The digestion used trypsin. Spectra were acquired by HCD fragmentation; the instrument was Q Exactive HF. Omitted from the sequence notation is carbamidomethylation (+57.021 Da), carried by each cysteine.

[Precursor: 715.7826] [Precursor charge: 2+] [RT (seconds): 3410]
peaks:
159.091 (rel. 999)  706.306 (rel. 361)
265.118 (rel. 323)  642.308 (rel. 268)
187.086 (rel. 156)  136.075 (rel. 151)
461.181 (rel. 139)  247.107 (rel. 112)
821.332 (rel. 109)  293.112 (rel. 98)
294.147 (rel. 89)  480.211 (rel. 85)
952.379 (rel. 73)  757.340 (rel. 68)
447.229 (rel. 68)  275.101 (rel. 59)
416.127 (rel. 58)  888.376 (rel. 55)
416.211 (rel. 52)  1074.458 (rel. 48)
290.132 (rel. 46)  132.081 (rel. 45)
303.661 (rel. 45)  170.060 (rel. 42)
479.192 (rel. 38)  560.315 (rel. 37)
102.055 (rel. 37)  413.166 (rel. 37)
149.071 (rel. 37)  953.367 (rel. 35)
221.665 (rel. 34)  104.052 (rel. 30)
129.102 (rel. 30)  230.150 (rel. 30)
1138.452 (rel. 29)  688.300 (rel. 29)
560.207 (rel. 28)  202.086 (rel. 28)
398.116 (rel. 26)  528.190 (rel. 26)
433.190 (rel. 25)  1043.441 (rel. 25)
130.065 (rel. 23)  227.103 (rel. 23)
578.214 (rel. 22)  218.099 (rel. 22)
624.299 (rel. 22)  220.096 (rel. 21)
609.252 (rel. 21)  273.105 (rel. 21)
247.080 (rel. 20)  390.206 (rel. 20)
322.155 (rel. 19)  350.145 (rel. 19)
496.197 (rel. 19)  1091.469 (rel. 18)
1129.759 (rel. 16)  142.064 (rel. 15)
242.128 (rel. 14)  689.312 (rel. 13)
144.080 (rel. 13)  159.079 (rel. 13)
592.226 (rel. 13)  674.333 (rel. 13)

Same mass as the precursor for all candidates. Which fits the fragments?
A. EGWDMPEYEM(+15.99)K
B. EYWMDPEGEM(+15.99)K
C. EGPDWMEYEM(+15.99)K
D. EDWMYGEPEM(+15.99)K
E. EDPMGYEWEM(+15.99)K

The answer is B. Per candidate, the matched b and y ions number 1 for A, 9 for B, 1 for C, 2 for D and 1 for E.

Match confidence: 0.99
Ion assignments:
y2	294.15
y4	480.21
y5	609.25
y6	706.31
y7	821.33
y8	952.38
y9	1138.45
b2	293.11
b3	479.19
y1-H2O	129.10
y2-CH4SO	230.15
y4-CH4SO	416.21
y6-CH4SO	642.31
y6-H2O	688.30
y8-CH4SO	888.38
y9-CH4SO	1074.46
b2-H2O	275.10
b3-H2O	461.18
b4-H2O	592.23
a1	102.06
a2	265.12
int(PE)	227.10
int(PEGE)	413.17
M immonium	104.05
Y immonium	136.08
W immonium	159.09